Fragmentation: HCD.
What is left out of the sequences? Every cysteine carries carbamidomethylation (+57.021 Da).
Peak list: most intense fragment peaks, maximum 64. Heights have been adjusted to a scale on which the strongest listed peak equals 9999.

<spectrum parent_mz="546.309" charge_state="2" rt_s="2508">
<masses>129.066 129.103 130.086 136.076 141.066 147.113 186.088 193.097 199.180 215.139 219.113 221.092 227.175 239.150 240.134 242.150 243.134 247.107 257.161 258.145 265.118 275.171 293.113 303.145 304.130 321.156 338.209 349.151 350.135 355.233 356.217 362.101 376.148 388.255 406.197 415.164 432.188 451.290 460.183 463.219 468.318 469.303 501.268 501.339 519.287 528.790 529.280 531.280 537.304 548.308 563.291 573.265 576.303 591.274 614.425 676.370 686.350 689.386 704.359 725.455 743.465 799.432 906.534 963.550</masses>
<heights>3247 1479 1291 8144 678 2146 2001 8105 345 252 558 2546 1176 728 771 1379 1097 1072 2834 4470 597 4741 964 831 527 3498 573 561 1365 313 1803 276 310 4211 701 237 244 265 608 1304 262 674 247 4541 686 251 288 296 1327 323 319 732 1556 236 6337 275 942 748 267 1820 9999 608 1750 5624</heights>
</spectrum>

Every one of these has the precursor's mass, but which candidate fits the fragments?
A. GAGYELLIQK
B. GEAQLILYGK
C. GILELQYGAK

Option: A; peptide: GAGYELLIQK. Count the b and y ions that match: 13 for A, 1 for B and 2 for C.

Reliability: confident
Fragment annotation:
m/z 129.066: b2
m/z 129.103: y1-H2O
m/z 130.086: y1-NH3
m/z 136.076: Imm-Y
m/z 147.113: y1
m/z 186.088: b3
m/z 193.097: GY-CO internal
m/z 199.180: LL-CO internal
m/z 215.139: EL-CO internal
m/z 221.092: GY internal
m/z 227.175: LL internal
m/z 242.150: IQ internal
m/z 243.134: EL internal
m/z 257.161: y2-H2O
m/z 258.145: y2-NH3
m/z 265.118: YE-CO internal
m/z 275.171: y2
m/z 293.113: YE internal
m/z 321.156: a4
m/z 338.209: ELL-H2O internal
m/z 349.151: b4
m/z 350.135: GYE internal
m/z 355.233: LIQ internal
m/z 356.217: ELL internal
m/z 388.255: y3
m/z 406.197: YEL internal
m/z 460.183: b5-H2O
m/z 463.219: GYEL internal
m/z 468.318: LLIQ internal
m/z 469.303: ELLI internal
m/z 501.339: y4
m/z 537.304: precursor-H2O^2
m/z 573.265: b6-H2O
m/z 591.274: b6
m/z 614.425: y5
m/z 676.370: a7
m/z 686.350: b7-H2O
m/z 704.359: b7
m/z 725.455: y6-H2O
m/z 743.465: y6
m/z 799.432: b8-H2O
m/z 906.534: y7
m/z 963.550: y8